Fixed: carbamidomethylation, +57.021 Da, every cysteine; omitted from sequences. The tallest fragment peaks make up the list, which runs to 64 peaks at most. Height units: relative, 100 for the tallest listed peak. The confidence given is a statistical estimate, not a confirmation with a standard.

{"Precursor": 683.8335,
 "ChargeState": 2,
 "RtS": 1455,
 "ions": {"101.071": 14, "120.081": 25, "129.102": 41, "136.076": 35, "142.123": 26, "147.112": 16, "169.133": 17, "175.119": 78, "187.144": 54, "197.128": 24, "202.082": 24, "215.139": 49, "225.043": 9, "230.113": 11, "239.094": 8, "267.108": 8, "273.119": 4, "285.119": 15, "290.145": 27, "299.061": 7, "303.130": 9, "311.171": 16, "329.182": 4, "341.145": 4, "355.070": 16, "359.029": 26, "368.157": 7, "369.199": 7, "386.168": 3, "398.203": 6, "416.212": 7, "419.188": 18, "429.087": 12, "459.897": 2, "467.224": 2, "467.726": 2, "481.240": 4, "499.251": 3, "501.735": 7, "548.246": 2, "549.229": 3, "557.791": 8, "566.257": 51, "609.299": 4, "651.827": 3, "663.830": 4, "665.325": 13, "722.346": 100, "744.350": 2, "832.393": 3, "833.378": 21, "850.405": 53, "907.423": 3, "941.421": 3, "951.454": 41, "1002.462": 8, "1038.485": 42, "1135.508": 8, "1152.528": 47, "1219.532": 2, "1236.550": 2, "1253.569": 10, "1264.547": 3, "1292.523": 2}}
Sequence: LTNSTQGVFEDR 99%
Calculated mass: 1365.6525 Da | Bonds covered: 11 of 11 | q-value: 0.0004 | Measured neutral mass: 1365.652 Da
Fragment annotation: 101.071 [immonium Q], 120.081 [immonium F], 175.119 [y1], 187.144 [a2], 197.128 [b2-18], 202.082 [internal-NS], 215.139 [b2], 230.113 [internal-TQ], 273.119 [y2-17], 285.119 [internal-TNS-18], 290.145 [y2], 303.130 [internal-TNS], 311.171 [b3-18], 329.182 [b3], 398.203 [b4-18], 416.212 [b4], 419.188 [y3], 467.224 [y8-18^2], 467.726 [y8-18^2 iso1], 499.251 [b5-18], 548.246 [y4-18], 549.229 [y4-17], 566.257 [y4], 665.325 [y5], 722.346 [y6], 832.393 [y7-18], 833.378 [y7-17], 850.405 [y7], 951.454 [y8], 1038.485 [y9], 1135.508 [y10-17], 1152.528 [y10], 1236.550 [y11-17], 1253.569 [y11]

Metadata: Digestion protease: trypsin. Recorded on Q Exactive HF.